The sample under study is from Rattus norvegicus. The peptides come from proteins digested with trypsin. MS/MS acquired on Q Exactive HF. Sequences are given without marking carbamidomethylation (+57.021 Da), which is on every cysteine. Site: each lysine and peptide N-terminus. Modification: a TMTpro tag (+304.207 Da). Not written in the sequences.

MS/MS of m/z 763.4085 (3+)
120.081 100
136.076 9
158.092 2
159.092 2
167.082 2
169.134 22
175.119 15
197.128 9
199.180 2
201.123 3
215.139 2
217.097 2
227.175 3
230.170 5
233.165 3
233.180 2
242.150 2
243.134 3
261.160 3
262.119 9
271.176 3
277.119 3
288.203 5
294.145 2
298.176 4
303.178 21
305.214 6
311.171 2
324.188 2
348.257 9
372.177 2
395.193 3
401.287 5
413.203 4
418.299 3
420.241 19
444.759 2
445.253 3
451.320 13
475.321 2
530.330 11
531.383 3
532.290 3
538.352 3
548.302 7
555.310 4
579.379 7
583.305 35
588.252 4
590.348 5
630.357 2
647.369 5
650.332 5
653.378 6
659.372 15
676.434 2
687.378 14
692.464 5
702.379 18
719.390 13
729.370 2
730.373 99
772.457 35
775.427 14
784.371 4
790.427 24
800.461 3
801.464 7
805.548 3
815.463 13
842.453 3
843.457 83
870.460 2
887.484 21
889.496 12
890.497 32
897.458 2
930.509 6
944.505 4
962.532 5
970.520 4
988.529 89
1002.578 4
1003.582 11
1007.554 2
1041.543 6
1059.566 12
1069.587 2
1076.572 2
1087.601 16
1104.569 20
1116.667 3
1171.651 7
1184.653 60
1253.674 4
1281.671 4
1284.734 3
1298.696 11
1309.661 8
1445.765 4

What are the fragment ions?
175.12 (y1 +R) | 288.20 (y2 +I) | 401.29 (y3 +I) | 530.33 (y4 +E) | 659.37 (y5 +E) | 772.46 (y6 +I) | 887.48 (y7 +D) | 988.53 (y8 +T) | 1087.60 (y9 +V) | 1184.65 (y10 +P) | 1298.70 (y11 +N) | 1445.77 (y12 +F) | 420.24 (b1 +D) | 583.31 (b2 +Y) | 730.37 (b3 +F) | 843.46 (b4 +L) | 1104.57 (b6 +FN) | 158.09 (y1-NH3) | 271.18 (y2-NH3) | 870.46 (y7-NH3) | 970.52 (y8-H2O) | 1069.59 (y9-H2O) | 1281.67 (y11-NH3) | 555.31 (a2) | 702.38 (a3) | 815.46 (a4) | 1076.57 (a6) | 169.13 (internal-PV-CO) | 197.13 (internal-PV) | 199.18 (internal-II-CO) | 201.12 (internal-VT) | 215.14 (internal-IE-CO) | 227.18 (internal-II) | 233.17 (internal-FL-CO) | 243.13 (internal-IE) | 261.16 (internal-FL) | 262.12 (internal-FN) | 298.18 (internal-PVT) | 311.17 (internal-NPV) | 372.18 (internal-IEE) | 413.20 (internal-PVTD) | 120.08 (imm(F)) | 136.08 (imm(Y)) | 305.21 (cleaved tag)

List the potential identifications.
DYFLFNPVTDIEEIIR
ID confidence: firm, 99%

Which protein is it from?
Mitochondrial adenyl nucleotide antiporter SLC25A24 (Slc25a24, B1WC67), residues 149 to 164.

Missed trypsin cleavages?
Missed cleavages: none.

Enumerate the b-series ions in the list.
b1, b2, b3, b4 and b6.